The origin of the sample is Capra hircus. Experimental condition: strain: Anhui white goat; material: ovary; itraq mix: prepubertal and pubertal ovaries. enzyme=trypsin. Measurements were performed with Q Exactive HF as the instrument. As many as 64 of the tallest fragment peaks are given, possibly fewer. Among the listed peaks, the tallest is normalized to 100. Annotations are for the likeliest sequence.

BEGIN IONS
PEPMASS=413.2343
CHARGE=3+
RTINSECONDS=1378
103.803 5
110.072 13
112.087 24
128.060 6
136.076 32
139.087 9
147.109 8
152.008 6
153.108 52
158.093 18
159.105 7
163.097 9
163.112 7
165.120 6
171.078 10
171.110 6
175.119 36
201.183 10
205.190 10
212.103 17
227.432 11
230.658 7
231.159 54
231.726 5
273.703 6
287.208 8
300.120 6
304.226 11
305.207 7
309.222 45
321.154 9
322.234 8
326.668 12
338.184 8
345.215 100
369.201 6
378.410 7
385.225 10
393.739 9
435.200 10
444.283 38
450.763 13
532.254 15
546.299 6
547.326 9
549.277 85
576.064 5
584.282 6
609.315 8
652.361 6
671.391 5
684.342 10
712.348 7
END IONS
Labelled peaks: y1 = 175.119 | y2 = 338.184 | y4 = 549.277 | b1(2+) = 231.159 | b3(2+) = 345.215 | b4(2+) = 393.739 | b5(2+) = 450.763 | y1-17 = 158.093 | y2-17 = 321.154 | y3-17 = 435.200 | y4-17 = 532.254 | b4-17(2+) = 385.225 | int. PN = 212.103 | immonium R-17 = 112.087 | immonium Y = 136.076
Best hit: (itraq8)-RIDPNYR (high)
Elemental formula: C47[13C]7H88N17[15N]O15
Monoisotopic mass: 1236.6882 Da
Backbone bonds with an ion: 5 of 6
Order taken from the database: I2-D3